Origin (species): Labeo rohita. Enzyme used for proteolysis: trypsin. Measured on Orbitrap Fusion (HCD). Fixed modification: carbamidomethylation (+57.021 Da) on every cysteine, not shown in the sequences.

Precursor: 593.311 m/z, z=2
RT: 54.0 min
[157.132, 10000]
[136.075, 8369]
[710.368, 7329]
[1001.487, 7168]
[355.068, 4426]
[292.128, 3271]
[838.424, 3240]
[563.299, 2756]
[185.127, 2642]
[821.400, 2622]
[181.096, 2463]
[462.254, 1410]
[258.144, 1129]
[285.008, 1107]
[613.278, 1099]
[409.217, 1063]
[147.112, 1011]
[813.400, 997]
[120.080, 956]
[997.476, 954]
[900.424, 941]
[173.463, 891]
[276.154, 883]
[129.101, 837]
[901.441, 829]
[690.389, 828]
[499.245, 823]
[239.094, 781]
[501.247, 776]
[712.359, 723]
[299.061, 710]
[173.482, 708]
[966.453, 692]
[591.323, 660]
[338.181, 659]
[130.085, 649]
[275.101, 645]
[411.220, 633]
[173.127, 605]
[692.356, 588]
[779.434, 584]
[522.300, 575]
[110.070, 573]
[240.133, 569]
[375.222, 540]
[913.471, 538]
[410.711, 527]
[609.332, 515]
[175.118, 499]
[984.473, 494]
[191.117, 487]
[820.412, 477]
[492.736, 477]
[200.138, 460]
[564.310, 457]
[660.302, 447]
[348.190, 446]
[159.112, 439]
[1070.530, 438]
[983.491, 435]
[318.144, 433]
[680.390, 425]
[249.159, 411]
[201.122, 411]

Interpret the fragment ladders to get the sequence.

For the precursor at m/z 593.311 in charge state 2+, the neutral mass is 1184.607 Da.

Beginning at water plus a proton (19.018), read the y ions from the C-terminus:
y1 147.112: +128.094 = K
y2 276.154: +129.042 = E
y3 375.222: +99.068 = V
y4 462.254: +87.032 = S
y5 563.299: +101.045 = T
y6 710.368: +147.069 = F
y7 838.424: +128.056 = Q
y8 1001.487: +163.063 = Y
Mass difference, last y ion to MH+: 184.13 = tentatively A + L/I, order unknown

b ions: N-terminus first, starting mass one proton (1.007):
b2 185.127: +184.120 = tentatively A + L/I, order unknown
b3 348.190: +163.063 = Y

Reading, N- to C-terminus: [184.120 Da]YQFTSVEK (unresolved stretches are given as masses).

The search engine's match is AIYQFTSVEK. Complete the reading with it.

184.120: AI, 184.121 by calculation
Whole peptide: calculated 1184.608 Da, measured 1184.607.

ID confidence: firm
Fragment matches:
* 157.132 = a2
* 136.075 = immonium Y
* 710.368 = y6
* 1001.487 = y8
* 292.128 = int. YQ
* 838.424 = y7
* 563.299 = y5
* 185.127 = b2
* 821.400 = y7-NH3
* 462.254 = y4
* 258.144 = y2-H2O
* 147.112 = y1
* 120.080 = immonium F
* 276.154 = y2
* 129.101 = y1-H2O
* 501.247 = y8++
* 130.085 = y1-NH3
* 692.356 = y6-H2O
* 375.222 = y3
* 410.711 = y7-H2O++
* 820.412 = y7-H2O
* 492.736 = y8-NH3++
* 348.190 = b3